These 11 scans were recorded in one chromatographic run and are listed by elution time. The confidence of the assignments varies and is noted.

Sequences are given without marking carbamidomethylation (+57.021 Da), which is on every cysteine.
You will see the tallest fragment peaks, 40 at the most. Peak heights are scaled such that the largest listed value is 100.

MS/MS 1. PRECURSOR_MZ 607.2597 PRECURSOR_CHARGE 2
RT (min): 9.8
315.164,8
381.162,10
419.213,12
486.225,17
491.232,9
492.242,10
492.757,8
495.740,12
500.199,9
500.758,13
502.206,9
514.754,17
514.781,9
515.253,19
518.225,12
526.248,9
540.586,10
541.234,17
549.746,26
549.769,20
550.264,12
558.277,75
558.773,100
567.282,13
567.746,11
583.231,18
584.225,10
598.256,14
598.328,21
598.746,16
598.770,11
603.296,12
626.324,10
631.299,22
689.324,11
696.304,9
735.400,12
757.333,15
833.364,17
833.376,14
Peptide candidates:
- DQHHLGS[Phospho]PSR (0.75)
- DQHHLGSPS[Phospho]R (0.25)
Protein's organism: Homo sapiens
Fragment assignments for the first candidate: {"precursor-H3PO4++ M+1": 558.773, "precursor-H3PO4++": 558.277, "y9++": 549.746, "b5": 631.299, "y6-H3PO4": 598.328, "y5": 583.231, "y7": 833.364, "y9-NH3++": 541.234, "precursor-NH3++": 598.746, "b7-H3PO4": 757.333, "precursor-H2O++": 598.256, "y9-H3PO4++": 500.758, "a5": 603.296, "y7-H3PO4": 735.400, "y6": 696.304, "b4-H2O": 500.199}

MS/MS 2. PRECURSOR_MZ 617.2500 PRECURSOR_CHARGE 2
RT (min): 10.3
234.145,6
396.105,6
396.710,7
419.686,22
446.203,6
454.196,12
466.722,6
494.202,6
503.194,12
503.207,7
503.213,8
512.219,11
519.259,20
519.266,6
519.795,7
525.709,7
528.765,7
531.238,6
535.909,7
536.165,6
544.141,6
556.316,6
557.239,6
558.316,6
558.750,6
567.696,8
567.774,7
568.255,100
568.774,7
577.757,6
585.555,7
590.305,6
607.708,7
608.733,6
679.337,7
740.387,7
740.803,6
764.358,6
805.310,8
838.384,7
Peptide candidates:
- LDS[Phospho]PSRS[Phospho]PSK (0.80)
- LDS[Phospho]PS[Phospho]RSPSK (0.10)
Protein's organism: Homo sapiens
Fragment assignments for the first candidate: {"precursor-H3PO4++": 568.255, "y8++": 503.194, "b7-H3PO4": 805.310, "y7": 838.384, "y5-H3PO4": 556.316, "y2": 234.145, "precursor-NH3++": 608.733}

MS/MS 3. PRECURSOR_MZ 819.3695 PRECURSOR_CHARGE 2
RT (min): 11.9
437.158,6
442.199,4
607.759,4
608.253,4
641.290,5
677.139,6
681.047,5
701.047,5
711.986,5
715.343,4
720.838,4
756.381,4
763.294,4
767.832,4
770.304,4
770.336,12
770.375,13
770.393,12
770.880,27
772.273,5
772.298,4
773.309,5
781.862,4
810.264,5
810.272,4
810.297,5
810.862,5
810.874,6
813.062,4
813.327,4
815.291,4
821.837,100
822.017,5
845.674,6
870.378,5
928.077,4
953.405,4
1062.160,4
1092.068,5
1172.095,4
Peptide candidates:
- EVQAEQPSSSS[Phospho]PRR (0.35)
- EVQAEQPSSS[Phospho]SPRR (0.10)
- EVQAEQPSS[Phospho]SSPRR (0.05)
- EVQAEQPS[Phospho]SSSPRR (0.05)
- anything else (0.45)
Fragment assignments for the first candidate: {"precursor-H3PO4++": 770.375, "precursor-NH3++": 810.862, "y11++": 641.290, "y8": 953.405}

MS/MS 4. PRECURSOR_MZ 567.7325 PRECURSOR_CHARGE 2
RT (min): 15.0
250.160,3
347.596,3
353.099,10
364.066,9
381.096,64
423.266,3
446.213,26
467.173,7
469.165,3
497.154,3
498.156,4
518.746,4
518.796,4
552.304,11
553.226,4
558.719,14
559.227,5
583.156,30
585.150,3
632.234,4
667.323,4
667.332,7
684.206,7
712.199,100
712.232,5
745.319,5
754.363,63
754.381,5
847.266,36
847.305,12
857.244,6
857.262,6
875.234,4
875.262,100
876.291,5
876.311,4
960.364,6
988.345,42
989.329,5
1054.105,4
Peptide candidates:
- Y[Phospho]HSDEYIK (0.99)
Elemental formula: C48H68N11O19P | Monoisotopic mass: 1133.4431 Da | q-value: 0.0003 | Protein's organism: Homo sapiens | Residues the ladder does not order: none
Fragment assignments: {"b5": 712.199, "b6": 875.262, "b2": 381.096, "y6": 754.363, "b7": 988.345, "a6": 847.266, "b4": 583.156, "y7++": 446.213, "precursor-H2O++": 558.719, "y4": 552.304, "a2": 353.099, "a5": 684.206, "y5": 667.332, "b6-H2O": 857.244, "precursor-H3PO4++": 518.746, "internal-HSDE": 469.165, "y3": 423.266, "b5-H2O++": 347.596}

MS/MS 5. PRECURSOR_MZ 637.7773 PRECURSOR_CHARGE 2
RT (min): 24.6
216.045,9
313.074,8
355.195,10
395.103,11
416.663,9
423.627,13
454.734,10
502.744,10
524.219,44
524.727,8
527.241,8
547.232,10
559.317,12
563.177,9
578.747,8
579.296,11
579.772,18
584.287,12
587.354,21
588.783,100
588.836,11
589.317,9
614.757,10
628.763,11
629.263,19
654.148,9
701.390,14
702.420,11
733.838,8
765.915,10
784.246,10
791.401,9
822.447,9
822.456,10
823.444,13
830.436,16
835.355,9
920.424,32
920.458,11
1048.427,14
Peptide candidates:
- YS[Phospho]NENLDLAR (0.75)
- Y[Phospho]SNENLDLAR (0.15)
Protein's organism: Homo sapiens
Fragment assignments for the first candidate: {"precursor-H3PO4++": 588.783, "y5": 587.354, "precursor-NH3++": 629.263, "y7": 830.436, "y6": 701.390, "precursor-H2O++": 628.763, "b6-NH3": 784.246, "y9-H2O++": 547.232}

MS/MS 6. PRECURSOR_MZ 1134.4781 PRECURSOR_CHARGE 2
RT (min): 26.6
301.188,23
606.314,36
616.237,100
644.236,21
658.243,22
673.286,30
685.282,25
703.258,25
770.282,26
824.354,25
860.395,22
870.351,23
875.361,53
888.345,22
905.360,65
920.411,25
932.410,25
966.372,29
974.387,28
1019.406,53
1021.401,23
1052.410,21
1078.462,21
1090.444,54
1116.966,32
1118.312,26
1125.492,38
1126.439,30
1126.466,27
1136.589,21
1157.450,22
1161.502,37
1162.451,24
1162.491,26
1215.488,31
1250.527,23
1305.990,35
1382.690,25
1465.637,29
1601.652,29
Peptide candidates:
- DWENASTTSSVASGTEY[Phospho]TGPK (0.80)
- DWENASTTSSVASGTEYT[Phospho]GPK (0.05)
Protein's organism: Homo sapiens
Fragment assignments for the first candidate: {"b5": 616.237, "b8": 905.360, "y10": 1090.444, "y7": 875.361, "y9": 1019.406, "y13-H2O++": 673.286, "b9-H2O": 974.387, "b6": 703.258, "y3": 301.188, "b8-NH3": 888.345}

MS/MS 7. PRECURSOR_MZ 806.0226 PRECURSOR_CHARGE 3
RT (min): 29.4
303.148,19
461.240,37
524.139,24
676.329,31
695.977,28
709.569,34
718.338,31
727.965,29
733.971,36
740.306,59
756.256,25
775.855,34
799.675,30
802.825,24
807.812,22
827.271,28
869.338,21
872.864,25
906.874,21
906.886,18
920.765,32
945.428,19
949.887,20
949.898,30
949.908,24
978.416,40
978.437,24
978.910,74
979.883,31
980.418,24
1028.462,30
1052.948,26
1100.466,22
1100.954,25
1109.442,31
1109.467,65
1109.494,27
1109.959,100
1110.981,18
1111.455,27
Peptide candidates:
- VVDFGSATY[Phospho]DDEHHSTLVSTR (0.50)
- VVDFGSATYDDEHHS[Phospho]TLVSTR (0.05)
- anything else (0.45)
Fragment assignments for the first candidate: {"y19++ M+1": 1109.959, "y17++ M+1": 978.910, "y19++": 1109.467, "y17++": 978.416, "b4": 461.240, "b7": 676.329, "y16++": 949.898, "y19-NH3++": 1100.954, "y19-H2O++": 1100.466}

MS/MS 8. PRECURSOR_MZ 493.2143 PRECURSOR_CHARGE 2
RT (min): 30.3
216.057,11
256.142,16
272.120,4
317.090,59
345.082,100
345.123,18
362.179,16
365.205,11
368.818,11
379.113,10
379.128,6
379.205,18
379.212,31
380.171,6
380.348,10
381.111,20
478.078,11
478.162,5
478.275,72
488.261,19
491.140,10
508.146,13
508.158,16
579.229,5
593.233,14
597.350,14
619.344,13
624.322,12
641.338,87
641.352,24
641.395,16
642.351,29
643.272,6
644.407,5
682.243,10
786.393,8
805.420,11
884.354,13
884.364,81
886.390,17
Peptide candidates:
- TY[Phospho]YVFGR (0.99)
Elemental formula: C44H61N10O14P | Monoisotopic mass: 984.4106 Da | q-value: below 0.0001 | Protein's organism: Homo sapiens | Residues the ladder does not order: F5-R7
Fragment assignments: {"b2": 345.082, "y5": 641.338, "y6": 884.364, "y4": 478.275, "a2": 317.090, "y3": 379.212, "y3-NH3": 362.179, "b3": 508.146}

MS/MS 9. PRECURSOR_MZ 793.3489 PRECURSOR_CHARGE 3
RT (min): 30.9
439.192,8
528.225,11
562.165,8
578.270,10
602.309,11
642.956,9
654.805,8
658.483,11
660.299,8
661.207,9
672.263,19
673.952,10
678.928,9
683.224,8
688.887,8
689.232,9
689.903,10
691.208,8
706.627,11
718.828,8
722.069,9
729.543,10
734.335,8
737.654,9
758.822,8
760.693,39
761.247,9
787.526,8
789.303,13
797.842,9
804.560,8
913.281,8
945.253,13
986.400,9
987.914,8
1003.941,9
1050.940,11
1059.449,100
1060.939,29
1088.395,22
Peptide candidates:
- FLGSDEEDKDSLQELS[Phospho]TEQK (0.45)
- FLGSDEEDKDSLQELST[Phospho]EQK (0.15)
- anything else (0.40)
Fragment assignments for the first candidate: {"y18++": 1059.449, "precursor-H3PO4+++": 760.693, "y5": 672.263, "y18-NH3++": 1050.940, "y18+++": 706.627, "y9++": 578.270, "b12-NH3++": 660.299, "b17++": 987.914, "y12-H2O++": 734.335}

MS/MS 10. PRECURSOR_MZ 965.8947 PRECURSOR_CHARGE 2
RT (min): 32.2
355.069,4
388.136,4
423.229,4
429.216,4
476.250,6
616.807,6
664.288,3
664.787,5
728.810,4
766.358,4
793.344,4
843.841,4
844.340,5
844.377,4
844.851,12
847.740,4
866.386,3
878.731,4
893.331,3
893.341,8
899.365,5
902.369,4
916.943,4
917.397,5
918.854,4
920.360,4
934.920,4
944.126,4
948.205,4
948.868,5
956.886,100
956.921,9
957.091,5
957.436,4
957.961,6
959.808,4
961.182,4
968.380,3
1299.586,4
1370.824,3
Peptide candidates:
- EDTEEY[Phospho]NLRDYFEK (0.50)
- EDTEEYNLRDY[Phospho]FEK (0.35)
Protein's organism: Homo sapiens
Fragment assignments for the first candidate: {"precursor-H2O++": 956.886, "y12++ M+1": 844.340, "y9++ M+1": 664.787, "y10++": 728.810, "y12++": 843.841, "y11++": 793.344, "y3": 423.229, "y9++": 664.288}

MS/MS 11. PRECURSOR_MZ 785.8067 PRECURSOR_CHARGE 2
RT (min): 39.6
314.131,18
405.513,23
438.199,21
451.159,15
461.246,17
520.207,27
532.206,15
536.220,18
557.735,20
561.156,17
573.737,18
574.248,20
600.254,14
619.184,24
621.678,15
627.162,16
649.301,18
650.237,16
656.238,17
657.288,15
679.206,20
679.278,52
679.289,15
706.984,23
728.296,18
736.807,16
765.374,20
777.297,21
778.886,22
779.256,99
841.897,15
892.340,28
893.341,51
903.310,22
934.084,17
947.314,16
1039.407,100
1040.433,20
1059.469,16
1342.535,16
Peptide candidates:
- DLDGMFIY[Phospho]NCSR (0.90)
Elemental formula: C63H96N17O24PS2 | Monoisotopic mass: 1569.5993 Da | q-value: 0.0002 | Protein's organism: Homo sapiens | Residues the ladder does not order: L2-M5, N9-R12
Fragment assignments: {"y7": 1039.407, "y5": 779.256, "b6": 679.278, "y6": 892.340, "y7++": 520.207, "precursor-NH3++": 777.297, "y4": 536.220, "y11++": 728.296, "b5": 532.206}

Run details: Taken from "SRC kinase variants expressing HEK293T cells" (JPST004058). This sample is of Homo sapiens origin. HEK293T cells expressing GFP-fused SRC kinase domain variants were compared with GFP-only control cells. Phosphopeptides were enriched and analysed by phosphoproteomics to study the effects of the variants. Recorded for this sample: strain: HEK293T; material: cell lysate; extract: TiO2 phosphopeptide enrichment. Protein cleavage by trypsin.